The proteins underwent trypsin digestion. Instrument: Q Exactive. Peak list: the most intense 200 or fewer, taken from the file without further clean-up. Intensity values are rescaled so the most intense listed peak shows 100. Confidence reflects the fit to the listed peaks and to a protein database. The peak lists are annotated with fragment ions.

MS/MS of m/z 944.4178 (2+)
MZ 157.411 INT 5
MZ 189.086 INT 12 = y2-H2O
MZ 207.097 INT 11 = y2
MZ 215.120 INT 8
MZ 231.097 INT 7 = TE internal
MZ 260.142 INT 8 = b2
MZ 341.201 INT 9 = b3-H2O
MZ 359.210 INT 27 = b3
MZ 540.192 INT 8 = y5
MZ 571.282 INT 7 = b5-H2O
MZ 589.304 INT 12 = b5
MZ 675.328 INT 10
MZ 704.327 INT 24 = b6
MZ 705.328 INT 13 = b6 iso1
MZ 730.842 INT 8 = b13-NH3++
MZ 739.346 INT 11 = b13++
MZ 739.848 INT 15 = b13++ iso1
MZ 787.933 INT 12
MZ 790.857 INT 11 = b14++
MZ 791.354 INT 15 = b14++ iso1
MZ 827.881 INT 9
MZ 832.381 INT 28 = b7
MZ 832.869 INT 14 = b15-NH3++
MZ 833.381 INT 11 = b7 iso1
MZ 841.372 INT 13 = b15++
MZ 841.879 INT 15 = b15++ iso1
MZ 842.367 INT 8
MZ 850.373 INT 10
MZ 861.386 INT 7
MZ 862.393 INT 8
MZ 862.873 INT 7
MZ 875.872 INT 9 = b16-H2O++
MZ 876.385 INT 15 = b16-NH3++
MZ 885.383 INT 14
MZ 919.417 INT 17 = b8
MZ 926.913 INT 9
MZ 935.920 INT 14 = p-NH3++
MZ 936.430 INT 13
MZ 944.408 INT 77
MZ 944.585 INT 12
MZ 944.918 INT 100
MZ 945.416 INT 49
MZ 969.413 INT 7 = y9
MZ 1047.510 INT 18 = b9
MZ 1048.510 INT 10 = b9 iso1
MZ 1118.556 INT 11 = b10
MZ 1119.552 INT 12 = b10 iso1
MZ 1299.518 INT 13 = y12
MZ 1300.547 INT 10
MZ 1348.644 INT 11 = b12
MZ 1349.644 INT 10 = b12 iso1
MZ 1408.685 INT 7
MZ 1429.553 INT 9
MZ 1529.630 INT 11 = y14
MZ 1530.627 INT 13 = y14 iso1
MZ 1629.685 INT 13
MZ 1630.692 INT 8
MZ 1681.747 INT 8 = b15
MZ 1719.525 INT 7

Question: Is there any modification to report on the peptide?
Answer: No, none.

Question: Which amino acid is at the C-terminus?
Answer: Threonine (T)

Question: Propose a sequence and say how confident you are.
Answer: KMVTEDQSKATEECTST
P(correct): 99%
Could also be: none found

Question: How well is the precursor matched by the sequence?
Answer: -1.4 ppm, based on a calculated m/z of 944.4192.